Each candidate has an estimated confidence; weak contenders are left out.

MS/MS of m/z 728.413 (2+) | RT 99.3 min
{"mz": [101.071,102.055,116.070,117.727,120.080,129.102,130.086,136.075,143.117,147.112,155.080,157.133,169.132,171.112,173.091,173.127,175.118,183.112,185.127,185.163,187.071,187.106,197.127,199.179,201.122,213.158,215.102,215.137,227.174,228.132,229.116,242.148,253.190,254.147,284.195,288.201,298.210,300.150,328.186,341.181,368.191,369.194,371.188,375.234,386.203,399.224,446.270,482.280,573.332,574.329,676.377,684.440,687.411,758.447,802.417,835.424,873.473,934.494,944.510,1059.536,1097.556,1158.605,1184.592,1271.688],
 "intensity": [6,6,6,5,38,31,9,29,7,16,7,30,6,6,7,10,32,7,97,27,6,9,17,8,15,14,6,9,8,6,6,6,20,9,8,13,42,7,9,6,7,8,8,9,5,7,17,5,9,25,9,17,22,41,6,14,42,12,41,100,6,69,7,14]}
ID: IAIVDADALQASIR
Certainty: very strong, 99%
Chemical formula: C63H110N18O21 | Theoretical neutral mass: 1454.8093 Da | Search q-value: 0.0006 | Precursor neutral mass: 1454.811 Da | Order taken from the database: I1-A2
Ion assignments: 101.071 -> Q immonium | 157.133 -> a2 | 173.127 -> internal SI-CO | 175.118 -> y1 | 183.112 -> internal SI-H2O | 185.127 -> b2 | 185.163 -> internal IV-CO | 187.071 -> internal DA | 187.106 -> internal VD-CO | 201.122 -> internal SI | 213.158 -> internal IV | 215.102 -> internal VD | 242.148 -> internal LQ | 284.195 -> internal AIV | 288.201 -> y2 | 298.210 -> b3 | 328.186 -> internal IVD | 371.188 -> internal ADAL | 375.234 -> y3 | 399.224 -> internal AIVD | 446.270 -> y4 | 574.329 -> y5 | 687.411 -> y6 | 758.447 -> y7 | 873.473 -> y8 | 944.510 -> y9 | 1059.536 -> y10 | 1158.605 -> y11 | 1271.688 -> y12

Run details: Protease for the digest: trypsin. Mass spectrometer: Q Exactive Plus. Fragmentation method: HCD.